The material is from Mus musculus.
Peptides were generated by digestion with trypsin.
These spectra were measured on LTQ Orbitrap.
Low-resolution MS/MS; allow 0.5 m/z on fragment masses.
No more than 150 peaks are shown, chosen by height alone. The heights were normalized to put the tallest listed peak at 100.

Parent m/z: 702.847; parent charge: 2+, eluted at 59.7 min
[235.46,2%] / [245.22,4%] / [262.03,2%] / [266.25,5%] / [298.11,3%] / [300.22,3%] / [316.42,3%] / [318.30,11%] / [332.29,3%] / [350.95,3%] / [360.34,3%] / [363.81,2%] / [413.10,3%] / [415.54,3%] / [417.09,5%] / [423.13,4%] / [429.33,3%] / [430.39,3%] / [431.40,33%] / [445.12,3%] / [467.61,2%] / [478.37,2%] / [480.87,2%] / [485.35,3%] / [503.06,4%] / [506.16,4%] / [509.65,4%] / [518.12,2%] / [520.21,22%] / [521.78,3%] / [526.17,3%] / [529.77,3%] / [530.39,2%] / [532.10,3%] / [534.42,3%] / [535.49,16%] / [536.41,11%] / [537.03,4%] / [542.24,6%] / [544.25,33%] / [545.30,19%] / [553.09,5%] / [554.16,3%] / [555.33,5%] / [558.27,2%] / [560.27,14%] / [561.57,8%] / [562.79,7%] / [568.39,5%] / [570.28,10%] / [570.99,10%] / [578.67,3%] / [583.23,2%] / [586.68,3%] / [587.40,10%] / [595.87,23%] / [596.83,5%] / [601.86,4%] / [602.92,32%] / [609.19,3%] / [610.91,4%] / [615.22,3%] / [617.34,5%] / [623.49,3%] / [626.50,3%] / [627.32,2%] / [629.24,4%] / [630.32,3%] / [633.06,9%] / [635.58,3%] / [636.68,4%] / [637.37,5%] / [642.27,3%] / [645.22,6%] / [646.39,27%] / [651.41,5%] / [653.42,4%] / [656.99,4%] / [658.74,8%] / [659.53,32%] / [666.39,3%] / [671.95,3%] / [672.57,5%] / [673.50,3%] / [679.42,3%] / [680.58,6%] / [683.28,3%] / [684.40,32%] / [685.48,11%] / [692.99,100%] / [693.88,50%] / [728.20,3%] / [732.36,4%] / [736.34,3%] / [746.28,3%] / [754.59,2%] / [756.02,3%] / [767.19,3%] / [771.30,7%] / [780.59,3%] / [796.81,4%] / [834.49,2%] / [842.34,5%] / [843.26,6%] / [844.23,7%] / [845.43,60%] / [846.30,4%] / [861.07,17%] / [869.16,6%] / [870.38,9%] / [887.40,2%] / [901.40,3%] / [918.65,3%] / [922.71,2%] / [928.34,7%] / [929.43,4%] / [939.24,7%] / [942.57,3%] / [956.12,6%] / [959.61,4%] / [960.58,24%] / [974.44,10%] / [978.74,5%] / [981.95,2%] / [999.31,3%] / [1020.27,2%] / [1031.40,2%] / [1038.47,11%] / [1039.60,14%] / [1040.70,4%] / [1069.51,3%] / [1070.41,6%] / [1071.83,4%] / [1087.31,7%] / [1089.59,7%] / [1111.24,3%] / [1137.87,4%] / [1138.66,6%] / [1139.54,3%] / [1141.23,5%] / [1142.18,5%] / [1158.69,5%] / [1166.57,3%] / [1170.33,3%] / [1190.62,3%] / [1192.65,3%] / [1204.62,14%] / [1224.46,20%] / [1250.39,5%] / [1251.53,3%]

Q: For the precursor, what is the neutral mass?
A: Subtract 1.00728 from the m/z and multiply the result by 2: 1403.679 Da.

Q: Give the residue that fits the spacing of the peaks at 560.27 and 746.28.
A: The spacing comes out at 186.01. That corresponds to tryptophan (W), residue mass 186.08.

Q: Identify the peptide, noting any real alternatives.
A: ISDEDWDIIHR(+6)
Posterior probability: 0.99

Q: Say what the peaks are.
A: {"318.30": "y2", "431.40": "y3", "544.25": "y4", "659.53": "y5", "845.43": "y6", "960.58": "y7", "1089.59": "y8", "1204.62": "y9", "602.92": "y9²⁺", "646.39": "y10²⁺", "560.27": "b5", "746.28": "b6", "974.44": "b8", "1224.46": "b10", "942.57": "y7-H2O", "542.24": "b5-H2O", "1069.51": "b9-H2O", "846.30": "y6+i"}

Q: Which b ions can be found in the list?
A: b5, b6, b8 and b10.